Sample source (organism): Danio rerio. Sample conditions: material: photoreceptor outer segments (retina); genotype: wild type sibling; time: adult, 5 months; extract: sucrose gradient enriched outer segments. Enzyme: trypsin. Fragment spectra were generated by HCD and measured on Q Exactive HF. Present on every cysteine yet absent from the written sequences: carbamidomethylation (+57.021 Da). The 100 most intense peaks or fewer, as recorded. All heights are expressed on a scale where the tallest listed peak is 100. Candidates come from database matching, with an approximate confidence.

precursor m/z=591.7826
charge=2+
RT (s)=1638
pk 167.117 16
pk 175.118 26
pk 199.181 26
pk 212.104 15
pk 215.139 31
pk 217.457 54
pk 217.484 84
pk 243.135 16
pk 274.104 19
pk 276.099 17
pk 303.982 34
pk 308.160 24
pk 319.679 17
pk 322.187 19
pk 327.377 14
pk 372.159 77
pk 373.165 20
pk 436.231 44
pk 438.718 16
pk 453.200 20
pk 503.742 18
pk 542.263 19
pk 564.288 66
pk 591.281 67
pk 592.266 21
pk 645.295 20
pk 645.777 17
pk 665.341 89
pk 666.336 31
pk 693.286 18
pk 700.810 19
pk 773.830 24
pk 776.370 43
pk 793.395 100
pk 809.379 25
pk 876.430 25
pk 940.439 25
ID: ELM[Oxidation]QTQNFR, almost certain, 99%
PTMs: oxidation on M3
Chemical formula: C49H79N15O17S
Precursor mass error: +0.6 ppm
Matched intensity: 48%
Backbone bonds with an ion: 7 of 8
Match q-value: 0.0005
Source protein: Glycerol-3-phosphate dehydrogenase [NAD(+)] (gpd1b, Q7T1E0)
Position in protein: 179-187
Taxon: Danio rerio
Peak annotations:
mz,ion
175.12,y1+ +R
322.19,y2+ +F
436.23,y3+ +N
564.29,y4+ +Q
665.34,y5+ +T
793.40,y6+ +Q
940.44,y7+ +M[Oxidation]
243.14,b2+ +EL
776.37,y6-NH3+
876.43,y7-CH4SO+
372.16,b3-H2O+
215.14,a2+
373.17,b3-H2O+ 13C